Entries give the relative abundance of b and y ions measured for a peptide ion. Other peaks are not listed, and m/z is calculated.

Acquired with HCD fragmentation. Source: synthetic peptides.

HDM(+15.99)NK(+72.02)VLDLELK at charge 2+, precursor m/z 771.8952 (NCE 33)
147.113 = 999 <y1>; 253.093 = 704 <b2>;
260.197 = 666 <y2>; 389.239 = 590 <y3>;
407.182 = 95 <b6++>; 502.324 = 291 <y4>;
617.350 = 165 <y5>; 642.300 = 106 <b10++>;
714.288 = 142 <b5>; 730.435 = 327 <y6>;
813.356 = 319 <b6>; 829.503 = 151 <y7>;
926.440 = 244 <b7>; 1041.467 = 486 <b8>;
1283.594 = 398 <b10>; 1290.697 = 125 <y10>

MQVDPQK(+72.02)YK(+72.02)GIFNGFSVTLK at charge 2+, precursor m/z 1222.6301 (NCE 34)
147.113 = 187 <y1>; 260.106 = 999 <b2>;
260.197 = 144 <y2>; 359.175 = 150 <b3>;
361.245 = 396 <y3>; 460.313 = 150 <y4>;
474.202 = 205 <b4>; 547.345 = 309 <y5>;
694.413 = 84 <y6>; 699.313 = 72 <b6>;
751.435 = 290 <y7>; 865.478 = 253 <y8>;
899.429 = 128 <b7>; 986.033 = 54 <y16++>;
1012.546 = 518 <y9>; 1062.492 = 119 <b8>;
1125.630 = 96 <y10>; 1182.652 = 679 <y11>;
1262.609 = 37 <b9>; 1319.630 = 23 <b10>;
1382.768 = 345 <y12>; 1545.831 = 409 <y13>;
1745.947 = 131 <y14>; 1874.006 = 19 <y15>;
1971.059 = 91 <y16>

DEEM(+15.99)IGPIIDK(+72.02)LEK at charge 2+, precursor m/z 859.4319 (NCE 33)
147.113 = 101 <y1>; 245.077 = 292 <b2>;
276.155 = 67 <y2>; 374.119 = 522 <b3>;
389.239 = 58 <y3>; 521.155 = 419 <b4>;
589.356 = 218 <y4>; 704.383 = 275 <y5>;
817.467 = 193 <y6>; 930.551 = 37 <y7>;
1027.603 = 539 <y8>; 1084.625 = 999 <y9>;
1197.709 = 207 <y10>

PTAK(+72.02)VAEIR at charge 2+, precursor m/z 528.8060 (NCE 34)
175.119 = 291 <y1>; 199.108 = 235 <b2>;
270.145 = 77 <b3>; 288.203 = 390 <y2>;
394.237 = 53 <y6++>; 417.246 = 71 <y3>;
429.756 = 11 <y7++>; 470.261 = 148 <b4>;
480.280 = 14 <y8++>; 488.283 = 330 <y4>;
569.329 = 43 <b5>; 587.351 = 608 <y5>;
640.366 = 12 <b6>; 769.409 = 24 <b7>;
787.467 = 427 <y6>; 858.504 = 999 <y7>;
959.552 = 827 <y8>

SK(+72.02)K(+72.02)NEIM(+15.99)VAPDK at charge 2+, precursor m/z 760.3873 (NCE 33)
147.113 = 216 <y1>; 262.140 = 126 <y2>;
288.155 = 439 <b2>; 359.193 = 999 <y3>;
430.230 = 408 <y4>; 488.271 = 325 <b3>;
529.298 = 75 <y5>; 602.314 = 45 <b4>;
676.333 = 169 <y6>; 731.357 = 141 <b5>;
789.417 = 90 <y7>; 918.460 = 83 <y8>;
1032.503 = 354 <y9>; 1232.619 = 368 <y10>

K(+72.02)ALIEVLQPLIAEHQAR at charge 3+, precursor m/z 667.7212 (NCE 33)
175.119 = 49 <y1>; 246.156 = 12 <y2>;
272.160 = 266 <b2>; 356.180 = 14 <y6++>;
374.215 = 36 <y3>; 385.245 = 399 <b3>;
412.722 = 53 <y7++>; 420.265 = 18 <b7++>;
469.264 = 17 <y8++>; 498.329 = 55 <b4>;
511.274 = 128 <y4>; 517.791 = 211 <y9++>;
627.371 = 63 <b5>; 640.316 = 96 <y5>;
681.424 = 14 <b12++>; 687.896 = 17 <y12++>;
711.353 = 276 <y6>; 726.440 = 155 <b6>;
752.418 = 32 <y13++>; 824.437 = 190 <y7>;
839.524 = 33 <b7>; 865.502 = 12 <y15++>;
937.521 = 76 <y8>; 967.582 = 30 <b8>;
1034.574 = 999 <y9>; 1162.633 = 118 <y10>;
1275.717 = 81 <y11>; 1374.785 = 28 <y12>;
1503.828 = 17 <y13>

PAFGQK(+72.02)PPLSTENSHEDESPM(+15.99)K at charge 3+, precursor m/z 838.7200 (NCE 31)
147.113 = 174 <y1>; 169.097 = 504 <b2>;
294.148 = 80 <y2>; 316.166 = 189 <b3>;
373.187 = 147 <b4>; 391.201 = 254 <y3>;
399.711 = 92 <b7++>; 448.237 = 72 <b8++>;
478.233 = 96 <y4>; 494.706 = 78 <y8++>;
501.246 = 203 <b5>; 538.222 = 14 <y9++>;
548.295 = 39 <b10++>; 607.276 = 81 <y5>;
659.764 = 45 <y11++>; 701.362 = 445 <b6>;
710.288 = 104 <y12++>; 722.303 = 69 <y6>;
753.804 = 28 <y13++>; 798.414 = 28 <b7>;
832.407 = 48 <b15++>; 851.345 = 68 <y7>;
858.873 = 101 <y15++>; 907.399 = 999 <y16++>;
954.442 = 21 <b17++>; 988.404 = 7 <y8>;
1007.457 = 110 <y17++>; 1008.551 = 18 <b9>;
1062.479 = 13 <b19++>; 1075.436 = 44 <y9>;
1099.997 = 24 <y19++>; 1173.531 = 71 <y20++>;
1189.479 = 68 <y10>; 1196.631 = 18 <b11>;
1209.050 = 12 <y21++>; 1318.522 = 22 <y11>;
1419.569 = 31 <y12>; 1526.749 = 29 <b14>;
1619.685 = 20 <y14>; 1716.738 = 12 <y15>;
1813.791 = 64 <y16>

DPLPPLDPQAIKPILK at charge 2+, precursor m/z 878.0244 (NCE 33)
147.113 = 169 <y1>; 213.087 = 337 <b2>;
260.197 = 293 <y2>; 326.171 = 343 <b3>;
373.281 = 76 <y3>; 423.224 = 954 <b4>;
470.334 = 429 <y4>; 504.334 = 70 <y9++>;
520.277 = 35 <b5>; 561.848 = 16 <y10++>;
598.429 = 122 <y5>; 633.361 = 19 <b6>;
666.916 = 112 <y12++>; 711.513 = 42 <y6>;
715.443 = 999 <y13++>; 748.388 = 23 <b7>;
782.550 = 51 <y7>; 910.608 = 23 <y8>;
1007.661 = 667 <y9>; 1122.688 = 85 <y10>;
1235.772 = 40 <y11>; 1332.825 = 256 <y12>;
1429.878 = 359 <y13>

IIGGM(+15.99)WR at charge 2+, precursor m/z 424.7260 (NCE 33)
175.119 = 176 <y1>; 227.175 = 93 <b2>;
361.198 = 44 <y2>; 508.234 = 11 <y3>;
565.255 = 51 <y4>; 622.277 = 999 <y5>;
735.361 = 177 <y6>

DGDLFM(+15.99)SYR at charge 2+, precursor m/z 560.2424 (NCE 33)
173.056 = 350 <b2>; 175.119 = 892 <y1>;
288.083 = 999 <b3>; 338.182 = 102 <y2>;
360.163 = 320 <y5++>; 401.167 = 48 <b4>;
425.214 = 376 <y3>; 572.250 = 527 <y4>;
719.318 = 837 <y5>; 832.402 = 219 <y6>;
947.429 = 110 <y7>

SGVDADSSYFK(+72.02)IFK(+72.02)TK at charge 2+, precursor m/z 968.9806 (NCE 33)
145.061 = 155 <b2>; 147.113 = 268 <y1>;
244.129 = 349 <b3>; 248.160 = 448 <y2>;
359.156 = 356 <b4>; 430.193 = 220 <b5>;
448.277 = 664 <y3>; 545.220 = 160 <b6>;
595.345 = 999 <y4>; 708.429 = 613 <y5>;
908.545 = 458 <y6>; 1055.614 = 450 <y7>;
1218.677 = 334 <y8>; 1305.709 = 265 <y9>;
1392.741 = 386 <y10>; 1507.768 = 291 <y11>;
1578.805 = 122 <y12>; 1693.832 = 166 <y13>